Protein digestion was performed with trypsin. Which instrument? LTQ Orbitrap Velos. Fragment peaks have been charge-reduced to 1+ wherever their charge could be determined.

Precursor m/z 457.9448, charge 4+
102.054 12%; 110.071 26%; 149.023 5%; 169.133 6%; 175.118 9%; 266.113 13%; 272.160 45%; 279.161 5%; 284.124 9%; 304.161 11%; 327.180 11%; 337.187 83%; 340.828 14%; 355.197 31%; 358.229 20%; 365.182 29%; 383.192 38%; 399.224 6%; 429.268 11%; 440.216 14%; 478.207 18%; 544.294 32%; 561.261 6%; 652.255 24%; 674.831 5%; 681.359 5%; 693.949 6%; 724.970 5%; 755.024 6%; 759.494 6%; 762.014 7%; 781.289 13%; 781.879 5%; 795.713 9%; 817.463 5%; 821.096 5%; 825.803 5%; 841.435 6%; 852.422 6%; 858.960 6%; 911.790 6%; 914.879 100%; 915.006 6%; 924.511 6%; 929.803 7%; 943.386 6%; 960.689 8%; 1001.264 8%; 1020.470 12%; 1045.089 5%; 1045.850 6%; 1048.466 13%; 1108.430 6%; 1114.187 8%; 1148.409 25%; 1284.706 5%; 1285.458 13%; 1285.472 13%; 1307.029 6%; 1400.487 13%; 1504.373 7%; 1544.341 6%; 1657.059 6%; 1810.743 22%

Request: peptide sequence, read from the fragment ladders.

A neutral mass of 1827.750 Da follows from the precursor at m/z 457.9448 with charge 4+.

y ladder, read from the C-terminal end, beginning with water plus a proton (19.018):
y1 175.118: +156.100 = R
y2 304.161: +129.043 = E
y3 478.207: +174.046 = C(+71.04)
y4 652.255: +174.048 = C(+71.04)
y5 781.289: +129.034 = E
y ion 1148.409: +367.120 = an unassigned stretch
y ion 1285.472: +137.063 = H
y ion 1400.487: +115.015 = D
From the final y ion to the whole peptide (MH+): 428.27 = a gap consistent with A + Q, after taking off the terminal +229.16

b ladder as read from the N-terminus, with a proton (1.007) as the base:
b1 358.229: +357.222 = Q with the terminal +229.16
b2 429.268: +71.039 = A
b3 544.294: +115.026 = D
b4 681.359: +137.065 = H
b ion 1048.466: +367.107 = an unassigned stretch

Sequence with mass gaps: (tmt)-QADH[gap 367.107]EC(pam)C(pam)ER.

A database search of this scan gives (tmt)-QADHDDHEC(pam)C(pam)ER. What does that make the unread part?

367.107 = DDH (calculated 367.113)
Calculated mass 1827.747 Da; observed 1827.750 Da.

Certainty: 0.99
Annotation: [(102.054, "E immonium"), (110.071, "H immonium"), (175.118, "y1"), (304.161, "y2"), (358.229, "b1"), (429.268, "b2"), (478.207, "y3"), (544.294, "b3"), (652.255, "y4"), (681.359, "b4"), (781.289, "y5"), (914.879, "p++"), (1020.470, "a7"), (1048.466, "b7"), (1148.409, "y8"), (1285.472, "y9"), (1400.487, "y10")]